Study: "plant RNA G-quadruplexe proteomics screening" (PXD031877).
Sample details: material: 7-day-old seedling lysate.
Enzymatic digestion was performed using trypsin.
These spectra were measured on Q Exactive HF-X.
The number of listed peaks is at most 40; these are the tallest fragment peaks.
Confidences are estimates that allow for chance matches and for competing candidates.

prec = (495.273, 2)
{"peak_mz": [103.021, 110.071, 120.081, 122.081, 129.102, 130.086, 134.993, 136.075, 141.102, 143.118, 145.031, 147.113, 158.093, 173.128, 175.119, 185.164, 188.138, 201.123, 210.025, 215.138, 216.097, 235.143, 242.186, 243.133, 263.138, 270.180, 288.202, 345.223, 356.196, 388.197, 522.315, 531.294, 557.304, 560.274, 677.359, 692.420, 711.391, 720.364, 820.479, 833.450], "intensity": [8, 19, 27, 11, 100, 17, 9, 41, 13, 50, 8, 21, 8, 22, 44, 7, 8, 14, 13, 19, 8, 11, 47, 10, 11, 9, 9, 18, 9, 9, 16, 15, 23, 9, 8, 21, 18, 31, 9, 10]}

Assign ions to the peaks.
175.12 = y1 +R | 345.22 = y3 +AV | 557.30 = y5 +PD | 720.36 = y6 +Y | 833.45 = y7 +L | 270.18 = b2 +(+57.02)-VL | 158.09 = y1-NH3 | 129.10 = a1 | 242.19 = a2 | 136.08 = imm. Y

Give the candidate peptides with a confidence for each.
(+57.02)-VLYPDAVR (prob. 85%)